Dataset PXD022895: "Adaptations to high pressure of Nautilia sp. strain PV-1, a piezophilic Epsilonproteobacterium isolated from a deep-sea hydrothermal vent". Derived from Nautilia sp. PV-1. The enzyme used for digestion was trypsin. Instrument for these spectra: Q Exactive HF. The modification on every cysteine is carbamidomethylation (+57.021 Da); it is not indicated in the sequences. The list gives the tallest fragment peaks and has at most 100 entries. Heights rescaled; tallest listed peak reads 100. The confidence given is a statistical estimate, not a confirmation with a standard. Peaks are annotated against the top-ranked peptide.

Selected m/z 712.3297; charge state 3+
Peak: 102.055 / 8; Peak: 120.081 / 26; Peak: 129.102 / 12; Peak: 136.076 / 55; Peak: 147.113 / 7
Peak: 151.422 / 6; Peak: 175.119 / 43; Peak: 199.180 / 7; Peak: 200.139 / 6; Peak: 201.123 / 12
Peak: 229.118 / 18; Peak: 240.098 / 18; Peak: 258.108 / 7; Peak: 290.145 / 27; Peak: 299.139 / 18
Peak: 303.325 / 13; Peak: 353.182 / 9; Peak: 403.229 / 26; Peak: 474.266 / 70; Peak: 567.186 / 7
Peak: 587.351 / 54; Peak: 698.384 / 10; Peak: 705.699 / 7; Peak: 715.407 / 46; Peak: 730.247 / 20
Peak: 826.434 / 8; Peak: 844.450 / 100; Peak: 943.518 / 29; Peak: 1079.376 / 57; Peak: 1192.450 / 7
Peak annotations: 844.450 (y7+) | 474.266 (y4+) | 1079.376 (b9+) | 136.076 (imm. Y) | 587.351 (y5+) | 715.407 (y6+) | 175.119 (y1+) | 943.518 (y8+) | 290.145 (y2+) | 403.229 (y3+) | 730.247 (b6+) | 299.139 (a2+) | 240.098 (int EQ-H2O) | 229.118 (int DL) | 201.123 (int DL-CO) | 698.384 (y6-NH3+) | 826.434 (y7-H2O+) | 102.055 (imm. E) | 258.108 (int EQ) | 1192.450 (b10+)
First choice: YYGGCEYADLVEQLAIDR (very strong, 99%)
Theoretical neutral mass: 2133.9677 Da
Intensity explained: 87%
Bonds covered: 10 of 17